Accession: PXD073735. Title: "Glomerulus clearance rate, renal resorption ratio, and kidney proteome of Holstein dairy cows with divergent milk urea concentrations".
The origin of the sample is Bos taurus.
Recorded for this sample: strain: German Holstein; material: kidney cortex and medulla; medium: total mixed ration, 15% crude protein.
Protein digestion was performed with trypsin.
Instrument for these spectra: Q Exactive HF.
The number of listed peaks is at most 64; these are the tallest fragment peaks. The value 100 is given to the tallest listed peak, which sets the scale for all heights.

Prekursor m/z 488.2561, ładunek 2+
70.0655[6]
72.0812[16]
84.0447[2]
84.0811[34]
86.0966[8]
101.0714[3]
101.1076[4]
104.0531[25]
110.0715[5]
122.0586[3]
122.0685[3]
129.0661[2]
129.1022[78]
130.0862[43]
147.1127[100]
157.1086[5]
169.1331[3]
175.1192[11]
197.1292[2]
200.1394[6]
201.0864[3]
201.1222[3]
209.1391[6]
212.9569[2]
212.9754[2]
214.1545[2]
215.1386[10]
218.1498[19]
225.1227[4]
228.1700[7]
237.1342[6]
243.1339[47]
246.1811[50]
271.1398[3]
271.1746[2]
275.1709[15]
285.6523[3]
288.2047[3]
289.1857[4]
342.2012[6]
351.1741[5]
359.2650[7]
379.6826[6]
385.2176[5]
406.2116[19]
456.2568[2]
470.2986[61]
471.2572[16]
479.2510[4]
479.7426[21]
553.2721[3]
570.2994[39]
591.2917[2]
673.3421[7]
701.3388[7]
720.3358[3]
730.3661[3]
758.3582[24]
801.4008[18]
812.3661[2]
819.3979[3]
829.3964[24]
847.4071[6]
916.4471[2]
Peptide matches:
#1 RVQ(deam)ANMGAK (0.99)
PTMs: deamidation on Q3
Formula: C39H70N14O13S
Calculated mass: 974.4967 Da
Share of listed intensity explained: 65%
Backbone bonds with an ion: 8 of 8
From protein: Methylmalonate-semialdehyde/malonate-semialdehyde dehydrogenase [acylating], mitochondrial (ALDH6A1, Q07536)
Residues: 281-289
Species: Bos taurus
Measured neutral mass: 974.498 Da
Peak annotations:
70.0655[6] "?"
72.0812[16] "imm V"
84.0447[2] "?"
84.0811[34] "imm K-17"
86.0966[8] "?"
101.0714[3] "int GA-28"
101.1076[4] "imm K"
104.0531[25] "imm M"
110.0715[5] "?"
122.0586[3] "?"
122.0685[3] "?"
129.0661[2] "int GA"
129.1022[78] "y1-18"
130.0862[43] "y1-17"
147.1127[100] "y1"
157.1086[5] "?"
169.1331[3] "?"
175.1192[11] "?"
197.1292[2] "?"
200.1394[6] "y2-18"
201.0864[3] "int Q(deam)A"
201.1222[3] "y2-17"
209.1391[6] "?"
212.9569[2] "?"
212.9754[2] "?"
214.1545[2] "?"
215.1386[10] "?"
218.1498[19] "y2"
225.1227[4] "?"
228.1700[7] "?"
237.1342[6] "?"
243.1339[47] "?"
246.1811[50] "?"
271.1398[3] "?"
271.1746[2] "?"
275.1709[15] "y3"
285.6523[3] "b5^2"
288.2047[3] "?"
289.1857[4] "?"
342.2012[6] "?"
351.1741[5] "b6^2"
359.2650[7] "?"
379.6826[6] "b7^2"
385.2176[5] "b3"
406.2116[19] "y4"
456.2568[2] "b4"
470.2986[61] "?"
471.2572[16] "?"
479.2510[4] "p-18^2"
479.7426[21] "p-17^2"
553.2721[3] "b5-17"
570.2994[39] "b5"
591.2917[2] "y6"
673.3421[7] "a6"
701.3388[7] "b6"
720.3358[3] "y7"
730.3661[3] "a7"
758.3582[24] "b7"
801.4008[18] "a8"
812.3661[2] "b8-17"
819.3979[3] "y8"
829.3964[24] "b8"
847.4071[6] "?"
916.4471[2] "?"